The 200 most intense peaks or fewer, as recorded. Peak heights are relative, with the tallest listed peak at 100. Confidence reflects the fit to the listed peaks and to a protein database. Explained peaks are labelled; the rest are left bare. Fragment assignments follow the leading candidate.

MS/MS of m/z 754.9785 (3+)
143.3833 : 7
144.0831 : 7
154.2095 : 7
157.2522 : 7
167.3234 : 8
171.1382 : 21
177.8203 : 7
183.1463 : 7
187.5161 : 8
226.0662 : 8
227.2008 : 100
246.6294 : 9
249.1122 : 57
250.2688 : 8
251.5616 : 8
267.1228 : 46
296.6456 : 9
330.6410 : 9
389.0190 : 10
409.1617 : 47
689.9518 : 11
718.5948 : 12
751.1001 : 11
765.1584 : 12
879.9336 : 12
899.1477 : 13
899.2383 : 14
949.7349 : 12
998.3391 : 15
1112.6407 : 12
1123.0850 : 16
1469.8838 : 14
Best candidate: no confident match

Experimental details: Taxonomy: Mus musculus. The study identifies RNA sequence elements in mouse 3′ UTRs that direct transcripts to neurites, using a massively parallel reporter assay in neuronal cell lines. Proteins binding the identified localization elements were found by pull-down with desthiobiotinylated RNA probes from lysates of differentiated CAD or N2a cells, followed by LC-MS/MS. Recorded for this sample: material: RNA pull-down eluate from differentiated neuronal cell lysate; extract: desthiobiotinylated RNA affinity purification. Proteins were proteolysed with trypsin. The instrument was Q Exactive HF. Where isotope peaks gave a fragment's charge, it was converted to its singly charged m/z.